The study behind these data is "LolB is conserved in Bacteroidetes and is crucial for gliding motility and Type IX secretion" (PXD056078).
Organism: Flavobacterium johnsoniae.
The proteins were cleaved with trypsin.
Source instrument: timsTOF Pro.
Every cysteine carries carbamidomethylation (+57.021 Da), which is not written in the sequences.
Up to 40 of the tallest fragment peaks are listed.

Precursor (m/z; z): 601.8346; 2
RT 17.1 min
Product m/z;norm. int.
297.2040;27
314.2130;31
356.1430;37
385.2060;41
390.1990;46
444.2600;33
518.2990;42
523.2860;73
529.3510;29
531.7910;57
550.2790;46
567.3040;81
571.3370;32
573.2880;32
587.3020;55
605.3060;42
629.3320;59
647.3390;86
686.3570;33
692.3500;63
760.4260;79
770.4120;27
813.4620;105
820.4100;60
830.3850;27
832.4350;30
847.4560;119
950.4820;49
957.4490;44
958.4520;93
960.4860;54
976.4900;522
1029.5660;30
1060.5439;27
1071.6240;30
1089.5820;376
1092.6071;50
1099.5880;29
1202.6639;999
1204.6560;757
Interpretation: LIESIEKNEK, very strong
PTMs: none | Monoisotopic mass: 1201.6554 Da | Share of listed intensity explained: 55% | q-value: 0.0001 | Protein match: Transcriptional regulator, XRE family (Fjoh_0686, A5FM45) | Neutral mass: 1201.655 Da
Identified fragments: y(3) = 390.1990, y(4) = 518.2990, y(5)-H2O = 629.3320, y(5) = 647.3390, y(6) = 760.4260, b(7) = 813.4620, y(7) = 847.4560, y(8) = 976.4900, y(9) = 1089.5820, precursor = 1202.6639